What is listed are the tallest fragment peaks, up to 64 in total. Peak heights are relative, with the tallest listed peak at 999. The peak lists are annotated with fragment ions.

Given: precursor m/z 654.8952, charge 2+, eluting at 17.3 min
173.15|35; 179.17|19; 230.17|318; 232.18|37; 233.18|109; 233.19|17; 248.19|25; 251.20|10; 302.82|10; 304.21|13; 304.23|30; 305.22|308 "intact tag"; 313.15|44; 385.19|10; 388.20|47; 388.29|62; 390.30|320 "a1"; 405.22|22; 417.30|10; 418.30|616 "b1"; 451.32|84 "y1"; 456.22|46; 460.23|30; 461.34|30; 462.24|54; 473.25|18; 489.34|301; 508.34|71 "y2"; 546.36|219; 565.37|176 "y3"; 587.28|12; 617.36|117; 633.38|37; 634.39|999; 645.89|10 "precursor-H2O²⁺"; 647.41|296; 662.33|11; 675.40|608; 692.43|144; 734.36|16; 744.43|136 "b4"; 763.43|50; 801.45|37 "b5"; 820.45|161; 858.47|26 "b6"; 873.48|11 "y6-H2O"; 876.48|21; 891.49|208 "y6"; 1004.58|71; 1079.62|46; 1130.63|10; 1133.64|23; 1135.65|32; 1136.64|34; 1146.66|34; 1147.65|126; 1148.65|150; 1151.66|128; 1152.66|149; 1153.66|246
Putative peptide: [TMTpro]-INPDGGK[TMTpro], low, 45% or [TMTpro]-LNPDGGK[TMTpro], low, 45%
These differ only by I and L, which have the same mass.
Measured neutral mass: 1307.776 Da

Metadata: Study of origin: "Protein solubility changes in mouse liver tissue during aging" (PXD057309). The biological material was derived from Mus musculus. Sample details: run type: fraction series; material: liver; fraction: 40. Cleavage enzyme: trypsin. For these measurements the instrument was Orbitrap Exploris 480 and fragmentation was done by HCD.